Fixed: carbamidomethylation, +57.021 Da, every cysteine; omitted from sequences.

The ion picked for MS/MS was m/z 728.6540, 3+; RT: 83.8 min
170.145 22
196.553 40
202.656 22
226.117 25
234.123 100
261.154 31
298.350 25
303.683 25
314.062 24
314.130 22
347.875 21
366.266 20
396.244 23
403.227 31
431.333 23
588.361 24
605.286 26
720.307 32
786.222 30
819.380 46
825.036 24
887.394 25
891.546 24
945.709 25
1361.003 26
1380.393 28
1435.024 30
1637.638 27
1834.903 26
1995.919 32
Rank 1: NFFTRYDYEEVDSDAANK 0.90
Mods: none; Formula: C96H134N24O35; Share of listed intensity explained: 30%; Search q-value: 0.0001; Protein: Phosphoglucomutase 1 (efcab7, A0A671W646); Residues: 504-521; Species: Sparus aurata
Ions assigned: [(234.123, "a2"), (261.154, "y2"), (403.227, "y4"), (605.286, "y6"), (720.307, "y7"), (819.380, "y8")]

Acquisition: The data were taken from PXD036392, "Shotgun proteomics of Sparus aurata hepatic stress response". Biological source: Sparus aurata. The sample: material: liver; trial: net handling; time: 45 days. Proteolysis: trypsin. Source instrument: Q Exactive.